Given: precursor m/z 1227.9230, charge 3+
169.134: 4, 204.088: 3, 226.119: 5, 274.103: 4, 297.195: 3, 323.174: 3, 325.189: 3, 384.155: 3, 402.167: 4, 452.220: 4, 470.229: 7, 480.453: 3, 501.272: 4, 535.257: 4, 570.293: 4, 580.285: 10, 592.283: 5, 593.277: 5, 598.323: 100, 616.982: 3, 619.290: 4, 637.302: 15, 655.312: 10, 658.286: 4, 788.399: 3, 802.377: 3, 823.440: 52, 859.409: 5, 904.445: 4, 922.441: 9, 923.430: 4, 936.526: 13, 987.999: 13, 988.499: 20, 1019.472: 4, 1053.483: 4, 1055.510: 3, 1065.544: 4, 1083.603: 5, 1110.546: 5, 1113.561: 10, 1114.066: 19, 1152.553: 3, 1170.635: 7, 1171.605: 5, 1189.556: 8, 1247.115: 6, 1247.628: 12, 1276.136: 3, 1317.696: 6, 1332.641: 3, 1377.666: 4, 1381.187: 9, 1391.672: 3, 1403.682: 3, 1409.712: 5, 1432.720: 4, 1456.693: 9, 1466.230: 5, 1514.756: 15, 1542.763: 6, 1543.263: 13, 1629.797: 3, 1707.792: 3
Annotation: 501.272 [y4] | 598.323 [y5] | 823.440 [y7] | 936.526 [y8] | 1083.603 [y9] | 1170.635 [y10] | 1317.696 [y11] | 1432.720 [y12] | 987.999 [y18²⁺] | 1113.561 [y21²⁺] | 1247.115 [y24²⁺] | 1542.763 [y31²⁺] | 274.103 [b3] | 402.167 [b5] | 655.312 [b8] | 922.441 [b11] | 1019.472 [b12] | 1189.556 [b14] | 1456.693 [b17] | 1707.792 [b20] | 384.155 [b5-H2O] | 580.285 [b7-H2O] | 637.302 [b8-H2O] | 226.119 [internal PQ] | 323.174 [internal PQP] | 325.189 [internal AGPV] | 452.220 [internal PPQE] | 535.257 [internal PP[+15.9949]GPP[+15.9949]G] | 988.499 [y18²⁺ iso1] | 1114.066 [y21²⁺ iso1] | 1247.628 [y24²⁺ iso1] | 1543.263 [y31²⁺ iso1]
Leading candidate: TGDAGPVGPP[+15.9949]GPP[+15.9949]GP[+15.9949]PGPPGPPSGGFDFSFLPQPPQEK (prob. 0.20); alternatively TGDAGPVGP[+15.9949]PGPP[+15.9949]GPP[+15.9949]GPPGPPSGGFDFSFLPQPPQEK (prob. 0.20)
Precursor neutral mass: 3680.747 Da

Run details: Derived from Sus scrofa. Conditions of this sample: material: vocal fold; treatment: decellularized. The enzyme used for digestion was trypsin. Instrument: Orbitrap Fusion.